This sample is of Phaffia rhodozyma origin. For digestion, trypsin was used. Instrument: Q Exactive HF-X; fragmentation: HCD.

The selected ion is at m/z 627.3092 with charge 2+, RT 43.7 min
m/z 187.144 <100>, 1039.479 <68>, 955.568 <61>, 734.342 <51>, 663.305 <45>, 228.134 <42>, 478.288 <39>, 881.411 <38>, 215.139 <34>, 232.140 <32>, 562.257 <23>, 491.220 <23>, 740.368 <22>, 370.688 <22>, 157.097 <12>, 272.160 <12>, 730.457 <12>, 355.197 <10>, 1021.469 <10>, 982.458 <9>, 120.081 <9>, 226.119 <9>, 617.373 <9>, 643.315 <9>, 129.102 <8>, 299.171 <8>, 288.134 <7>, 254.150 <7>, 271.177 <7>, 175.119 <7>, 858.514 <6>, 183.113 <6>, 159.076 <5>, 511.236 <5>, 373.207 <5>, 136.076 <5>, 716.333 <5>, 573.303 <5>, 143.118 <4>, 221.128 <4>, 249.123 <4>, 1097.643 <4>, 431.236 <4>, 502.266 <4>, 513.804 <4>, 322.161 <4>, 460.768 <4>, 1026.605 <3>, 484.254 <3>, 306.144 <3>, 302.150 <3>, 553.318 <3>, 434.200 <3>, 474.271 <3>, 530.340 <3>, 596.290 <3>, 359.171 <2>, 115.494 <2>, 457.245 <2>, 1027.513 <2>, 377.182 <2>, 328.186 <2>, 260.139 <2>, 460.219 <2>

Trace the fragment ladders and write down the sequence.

Precursor m/z 627.3092 at 2+ works out to 1252.604 Da neutral mass.

y series, read from the C-terminus, beginning at water plus a proton (19.018):
y1 175.119: +156.101 = R
y2 232.140: +57.021 = G
y4 434.200: +202.060 = a gap that fits A + M, or D + S (order open)
y5 491.220: +57.020 = G
y6 562.257: +71.037 = A
y7 663.305: +101.048 = T
y8 734.342: +71.037 = A
y9 881.411: +147.069 = F
y10 982.458: +101.047 = T
y11 1039.479: +57.021 = G
What remains between the final y ion and the whole peptide (MH+)? 214.13 = a gap that fits L/I + T (order open)

b series read N-terminus first; origin at a proton (1.007):
b2 215.139: +214.132 = a gap that fits L/I + T (order open)
b3 272.160: +57.021 = G
b4 373.207: +101.047 = T

Putting the steps together: <gap 214.132>GTFATAG<gap 202.060>GR. This is not a full sequence.

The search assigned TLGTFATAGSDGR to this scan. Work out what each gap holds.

TL weighs 214.132, for the gap of 214.132.
SD weighs 202.059, for the gap of 202.060.
Peptide mass: 1252.605 Da (calculated).

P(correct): 99%
Ions assigned:
| m/z | ion |
|---|---|
| 187.14 | a2 |
| 1039.48 | y11 |
| 734.34 | y8 |
| 663.31 | y7 |
| 881.41 | y9 |
| 215.14 | b2 |
| 232.14 | y2 |
| 562.26 | y6 |
| 491.22 | y5 |
| 272.16 | b3 |
| 355.20 | b4-H2O |
| 1021.47 | y11-H2O |
| 982.46 | y10 |
| 120.08 | immonium F |
| 288.13 | internal GTF-H2O |
| 254.15 | b3-H2O |
| 175.12 | y1 |
| 159.08 | internal GT |
| 511.24 | y11-H2O²⁺ |
| 373.21 | b4 |
| 716.33 | y8-H2O |
| 573.30 | b6-H2O |
| 221.13 | internal TF-CO |
| 249.12 | internal TF |
| 502.27 | b5-H2O |
| 306.14 | internal GTF |
| 434.20 | y4 |
| 377.18 | internal GTFA |